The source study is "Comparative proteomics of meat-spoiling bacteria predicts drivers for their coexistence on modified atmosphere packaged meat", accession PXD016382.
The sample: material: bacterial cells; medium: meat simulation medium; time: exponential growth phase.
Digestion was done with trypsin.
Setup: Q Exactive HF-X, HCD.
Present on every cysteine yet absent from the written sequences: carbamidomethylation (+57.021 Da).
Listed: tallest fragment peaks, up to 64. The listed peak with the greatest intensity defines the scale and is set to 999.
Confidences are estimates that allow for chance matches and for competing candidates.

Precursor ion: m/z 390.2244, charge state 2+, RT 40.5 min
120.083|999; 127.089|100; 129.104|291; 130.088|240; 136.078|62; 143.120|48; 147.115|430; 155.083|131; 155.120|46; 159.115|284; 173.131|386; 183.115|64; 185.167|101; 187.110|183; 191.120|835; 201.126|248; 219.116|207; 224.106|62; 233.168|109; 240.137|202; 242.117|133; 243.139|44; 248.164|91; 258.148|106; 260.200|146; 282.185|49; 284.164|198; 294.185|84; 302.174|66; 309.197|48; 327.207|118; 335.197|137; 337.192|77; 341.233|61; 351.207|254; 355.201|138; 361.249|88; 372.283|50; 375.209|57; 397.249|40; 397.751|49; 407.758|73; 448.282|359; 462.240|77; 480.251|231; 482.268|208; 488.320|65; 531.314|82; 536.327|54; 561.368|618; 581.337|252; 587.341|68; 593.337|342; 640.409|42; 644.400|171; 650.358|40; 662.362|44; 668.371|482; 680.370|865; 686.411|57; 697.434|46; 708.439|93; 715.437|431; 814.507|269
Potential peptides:
1) VSIEGFK (near certain, 99%)
Mods: none | Molecular formula: C36H58N8O11 | Cleavages seen: 6 of 6 | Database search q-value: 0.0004 | From protein: L-lactate dehydrogenase (RAK27_01340, A0AAW9JLM7) | Protein positions: 193-199 | Taxon: Carnobacterium maltaromaticum | Order taken from the database: none
Annotated peaks:
120.083|999 = imm(F); 127.089|100 = ?; 129.104|291 = y1-H2O; 130.088|240 = y1-NH3; 136.078|62 = ?; 143.120|48 = ?; 147.115|430 = y1; 155.083|131 = ?; 155.120|46 = ?; 159.115|284 = a2; 173.131|386 = ?; 183.115|64 = ?; 185.167|101 = ?; 187.110|183 = b2; 191.120|835 = ?; 201.126|248 = ?; 219.116|207 = ?; 224.106|62 = ?; 233.168|109 = ?; 240.137|202 = ?; 242.117|133 = ?; 243.139|44 = ?; 248.164|91 = ?; 258.148|106 = ?; 260.200|146 = ?; 282.185|49 = b3-H2O; 284.164|198 = ?; 294.185|84 = y2; 302.174|66 = ?; 309.197|48 = ?; 327.207|118 = ?; 335.197|137 = ?; 337.192|77 = ?; 341.233|61 = ?; 351.207|254 = y3; 355.201|138 = ?; 361.249|88 = ?; 372.283|50 = ?; 375.209|57 = ?; 397.249|40 = ?; 397.751|49 = ?; 407.758|73 = ?; 448.282|359 = ?; 462.240|77 = y4-H2O; 480.251|231 = y4; 482.268|208 = ?; 488.320|65 = ?; 531.314|82 = ?; 536.327|54 = ?; 561.368|618 = ?; 581.337|252 = ?; 587.341|68 = ?; 593.337|342 = y5; 640.409|42 = ?; 644.400|171 = ?; 650.358|40 = ?; 662.362|44 = y6-H2O; 668.371|482 = ?; 680.370|865 = y6; 686.411|57 = ?; 697.434|46 = ?; 708.439|93 = ?; 715.437|431 = ?; 814.507|269 = ?
Likely interfering peptide: AFISTIK [z=2] - 219.116 = b2, 260.200 = y2, 361.249 = y3, 448.282 = y4, 561.368 = y5, 708.439 = y6